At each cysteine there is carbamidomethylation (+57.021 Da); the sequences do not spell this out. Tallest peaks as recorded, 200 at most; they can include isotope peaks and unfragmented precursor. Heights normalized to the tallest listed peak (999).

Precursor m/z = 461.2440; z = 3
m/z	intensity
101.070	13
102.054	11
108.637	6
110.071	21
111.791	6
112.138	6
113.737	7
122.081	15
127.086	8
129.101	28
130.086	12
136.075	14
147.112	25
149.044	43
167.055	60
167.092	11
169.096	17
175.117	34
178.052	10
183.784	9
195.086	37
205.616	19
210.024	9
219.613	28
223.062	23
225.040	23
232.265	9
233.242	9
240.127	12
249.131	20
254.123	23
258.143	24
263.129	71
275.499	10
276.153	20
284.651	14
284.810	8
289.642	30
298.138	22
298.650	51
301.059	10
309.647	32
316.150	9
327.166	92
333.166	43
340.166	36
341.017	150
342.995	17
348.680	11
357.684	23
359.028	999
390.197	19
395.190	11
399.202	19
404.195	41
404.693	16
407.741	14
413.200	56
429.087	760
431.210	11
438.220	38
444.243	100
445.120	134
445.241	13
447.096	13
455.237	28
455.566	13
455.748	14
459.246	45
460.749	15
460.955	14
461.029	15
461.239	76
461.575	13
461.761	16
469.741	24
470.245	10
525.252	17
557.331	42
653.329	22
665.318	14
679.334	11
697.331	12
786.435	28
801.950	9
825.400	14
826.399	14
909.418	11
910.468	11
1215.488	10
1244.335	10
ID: SRGHSATQLPAEK
Estimated probability: 0.99
Mods: none
Precursor error: -0.6 ppm
Bond coverage: 8 of 12
Source protein: Testis-specific H1 histone (H1-7, Q75WM6)
Residues: 32-44
Organism: Homo sapiens
Neutral mass: 1380.710 Da
Order not shown by the fragments: S1-H4, P10-A11
Ion assignments:
| m/z | ion |
|---|---|
| 101.070 | Imm-Q |
| 102.054 | Imm-E |
| 110.071 | Imm-H |
| 129.101 | y1-H2O |
| 130.086 | y1-NH3 |
| 147.112 | y1 |
| 219.613 | b4++ |
| 254.123 | b5-H2O++ |
| 258.143 | y2-H2O |
| 263.129 | b5++ |
| 276.153 | y2 |
| 289.642 | b6-H2O++ |
| 298.138 | int PAE |
| 298.650 | b6++ |
| 340.166 | b7-H2O++ |
| 404.195 | b8-H2O++ |
| 404.693 | b8-H2O++ isotope |
| 413.200 | b8++ |
| 438.220 | b4 |
| 444.243 | y4 |
| 455.237 | parent-H2O+++ |
| 461.239 | parent+++ |
| 461.575 | parent+++ isotope |
| 469.741 | b9++ |
| 470.245 | b9++ isotope |
| 525.252 | b5 |
| 557.331 | y5 |
| 679.334 | b7-H2O |
| 697.331 | b7 |
| 786.435 | y7 |
| 825.400 | b8 |
| 826.399 | b8 isotope |

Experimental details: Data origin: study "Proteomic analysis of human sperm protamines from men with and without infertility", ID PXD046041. Sample from Homo sapiens. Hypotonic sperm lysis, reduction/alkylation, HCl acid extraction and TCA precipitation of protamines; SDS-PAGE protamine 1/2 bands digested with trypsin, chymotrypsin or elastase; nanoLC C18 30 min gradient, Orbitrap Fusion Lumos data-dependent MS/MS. Experimental condition: material: sperm; extract: acid-extracted protamines, gel bands of protamine 1 and 2. The peptides come from proteins digested with trypsin. Spectrometer: Orbitrap Fusion Lumos.